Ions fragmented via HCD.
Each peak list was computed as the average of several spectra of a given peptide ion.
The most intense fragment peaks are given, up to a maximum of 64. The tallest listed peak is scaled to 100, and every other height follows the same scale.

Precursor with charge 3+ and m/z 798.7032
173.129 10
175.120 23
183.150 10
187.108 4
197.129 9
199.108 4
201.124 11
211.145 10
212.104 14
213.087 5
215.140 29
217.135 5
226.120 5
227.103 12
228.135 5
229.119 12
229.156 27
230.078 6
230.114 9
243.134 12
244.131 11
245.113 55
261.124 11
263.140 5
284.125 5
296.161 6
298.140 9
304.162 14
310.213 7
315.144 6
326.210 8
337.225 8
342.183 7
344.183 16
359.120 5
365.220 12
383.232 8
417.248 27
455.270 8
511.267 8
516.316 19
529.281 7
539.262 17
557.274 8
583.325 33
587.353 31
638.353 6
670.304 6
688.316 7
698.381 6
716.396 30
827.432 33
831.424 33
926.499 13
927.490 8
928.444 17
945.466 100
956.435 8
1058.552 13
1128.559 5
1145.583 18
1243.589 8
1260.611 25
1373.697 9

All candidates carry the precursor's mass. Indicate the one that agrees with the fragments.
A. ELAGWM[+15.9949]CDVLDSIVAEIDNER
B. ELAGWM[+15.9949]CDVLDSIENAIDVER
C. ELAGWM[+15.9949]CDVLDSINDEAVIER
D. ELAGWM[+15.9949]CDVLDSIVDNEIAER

C, namely ELAGWM[+15.9949]CDVLDSINDEAVIER. Counting the matched b and y ions gives 9 for A, 9 for B, 14 for C and 9 for D.

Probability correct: 0.99
Labelled peaks:
- 173.129: int. SI-28
- 175.120: y1
- 201.124: int. SI
- 215.140: a2
- 228.135: int. IN
- 229.119: int. LD
- 230.078: int. ND
- 243.134: b2
- 296.161: b3-18
- 304.162: y2
- 315.144: int. AGW
- 359.120: int. NDE
- 417.248: y3
- 516.316: y4
- 529.281: a5
- 539.262: b5-18
- 557.274: b5
- 587.353: y5
- 698.381: y6-18
- 716.396: y6
- 831.424: y7
- 928.444: y8-17
- 945.466: y8
- 1058.552: y9
- 1128.559: y10-17
- 1145.583: y10
- 1243.589: y11-17
- 1260.611: y11
- 1373.697: y12